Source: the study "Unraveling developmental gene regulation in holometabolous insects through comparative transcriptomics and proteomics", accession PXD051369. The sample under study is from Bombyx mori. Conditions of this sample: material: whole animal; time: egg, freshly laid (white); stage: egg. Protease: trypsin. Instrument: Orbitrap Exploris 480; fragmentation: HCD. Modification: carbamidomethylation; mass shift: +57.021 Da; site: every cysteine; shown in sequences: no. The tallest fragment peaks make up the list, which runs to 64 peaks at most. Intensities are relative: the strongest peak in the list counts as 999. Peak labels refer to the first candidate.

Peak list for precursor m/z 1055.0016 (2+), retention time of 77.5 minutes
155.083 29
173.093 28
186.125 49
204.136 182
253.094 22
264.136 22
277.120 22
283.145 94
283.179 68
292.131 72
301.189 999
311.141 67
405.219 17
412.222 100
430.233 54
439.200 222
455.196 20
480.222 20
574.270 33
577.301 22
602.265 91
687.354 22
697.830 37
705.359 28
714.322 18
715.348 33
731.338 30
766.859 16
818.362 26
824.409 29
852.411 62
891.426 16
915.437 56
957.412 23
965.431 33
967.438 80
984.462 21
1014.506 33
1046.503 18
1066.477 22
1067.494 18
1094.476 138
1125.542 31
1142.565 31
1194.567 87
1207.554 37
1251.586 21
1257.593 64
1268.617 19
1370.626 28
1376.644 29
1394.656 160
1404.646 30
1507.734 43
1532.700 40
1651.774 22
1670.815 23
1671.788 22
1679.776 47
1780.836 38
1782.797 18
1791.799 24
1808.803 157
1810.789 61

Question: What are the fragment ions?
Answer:
204.136  y2+
301.189  y3+
430.233  y4+
577.301  y5+
705.359  y7+
915.437  y9+
1014.506  y10+
1142.565  y11+
1257.593  y12+
1394.656  y13+
697.830  y13++
1507.734  y14+
1670.815  y15+
311.141  b2+
439.200  b3+
602.265  b4+
715.348  b5+
852.411  b6+
967.438  b7+
1194.567  b9+
1251.586  b10+
1404.646  b11+
731.338  b12++
1532.700  b13+
766.859  b13++
1679.776  b14+
1808.803  b15+
186.125  y2-H2O+
283.179  y3-H2O+
412.222  y4-H2O+
687.354  y7-H2O+
1125.542  y11-NH3+
1376.644  y13-H2O+
1780.836  y16-H2O+
891.426  y16-NH3++
1791.799  b15-NH3+
283.145  a2+
574.270  a4+
824.409  a6+
1651.774  a14+
155.083  int(PG)
253.094  int(HD)
264.136  int(YQ-CO)
277.120  int(FE)
292.131  int(YQ)
455.196  int(YQY)
480.222  int(HDQV)

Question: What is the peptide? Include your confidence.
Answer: FYQYIHDQVGH[Oxidation]GAFEPGK
Match confidence: very likely, 90%

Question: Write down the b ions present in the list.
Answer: b2, b3, b4, b5, b6, b7, b9, b10, b11, b12, b13, b14 and b15.

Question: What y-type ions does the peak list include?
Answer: y2, y3, y4, y5, y7, y9, y10, y11, y12, y13, y14 and y15.